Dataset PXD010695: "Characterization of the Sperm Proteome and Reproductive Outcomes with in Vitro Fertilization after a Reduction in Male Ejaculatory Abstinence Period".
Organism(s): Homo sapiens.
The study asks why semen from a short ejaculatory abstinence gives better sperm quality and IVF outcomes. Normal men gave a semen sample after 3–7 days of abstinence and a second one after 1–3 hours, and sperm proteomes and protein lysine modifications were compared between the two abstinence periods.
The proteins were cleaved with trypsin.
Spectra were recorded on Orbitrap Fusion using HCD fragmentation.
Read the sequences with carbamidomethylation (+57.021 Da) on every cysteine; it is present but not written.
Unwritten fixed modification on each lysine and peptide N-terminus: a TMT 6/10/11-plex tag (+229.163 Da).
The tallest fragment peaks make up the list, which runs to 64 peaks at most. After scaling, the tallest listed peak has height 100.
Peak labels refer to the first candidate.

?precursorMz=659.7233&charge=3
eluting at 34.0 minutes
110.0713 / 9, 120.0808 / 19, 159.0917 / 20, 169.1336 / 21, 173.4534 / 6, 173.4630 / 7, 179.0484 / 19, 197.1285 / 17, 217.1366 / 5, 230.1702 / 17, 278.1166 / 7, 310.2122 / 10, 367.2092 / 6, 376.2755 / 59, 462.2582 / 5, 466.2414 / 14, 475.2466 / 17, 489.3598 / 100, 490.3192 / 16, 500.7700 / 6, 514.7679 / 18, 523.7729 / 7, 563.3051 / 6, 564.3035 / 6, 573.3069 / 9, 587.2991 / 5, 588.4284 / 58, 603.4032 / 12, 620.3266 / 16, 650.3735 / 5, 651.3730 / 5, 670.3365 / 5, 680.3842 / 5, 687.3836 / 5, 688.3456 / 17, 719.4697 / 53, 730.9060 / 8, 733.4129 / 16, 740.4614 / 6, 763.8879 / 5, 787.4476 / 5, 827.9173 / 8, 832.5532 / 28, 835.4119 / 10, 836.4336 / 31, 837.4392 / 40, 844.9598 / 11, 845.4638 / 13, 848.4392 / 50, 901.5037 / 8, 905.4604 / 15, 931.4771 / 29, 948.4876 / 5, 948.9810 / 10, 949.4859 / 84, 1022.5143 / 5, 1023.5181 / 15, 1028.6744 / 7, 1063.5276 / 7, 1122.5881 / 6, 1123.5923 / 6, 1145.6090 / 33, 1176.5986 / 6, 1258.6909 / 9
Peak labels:
* 489.3598 = y(2)
* 949.4859 = b(7)
* 376.2755 = y(1)
* 588.4284 = y(3)
* 719.4697 = y(4)
* 848.4392 = b(6)
* 1145.6090 = b(9)
* 931.4771 = b(7)-H2O
* 832.5532 = y(5)
* 169.1336 = PV-CO internal
* 197.1285 = PV internal
* 230.1702 = cleaved tag
* 620.3266 = b(4)
* 733.4129 = b(5)
* 310.2122 = PVL internal
* 1258.6909 = b(10)
* 1028.6744 = y(7)
* 563.3051 = b(3)
* 462.2582 = b(2)
Best match: TMTGLDTPVLMVIK
Est. probability: 99%
Close rivals: none
Molecular formula: C83[13C]8H159N17[15N]2O24S2; Monoisotopic mass: 1976.1456 Da; Precursor error: +1.3 ppm; Intensity explained: 57%; Bond coverage: 11 of 13; Source protein: Oxidation resistance protein 1 (OXR1, Q8N573); Location: 755-768; Neutral mass: 1976.148 Da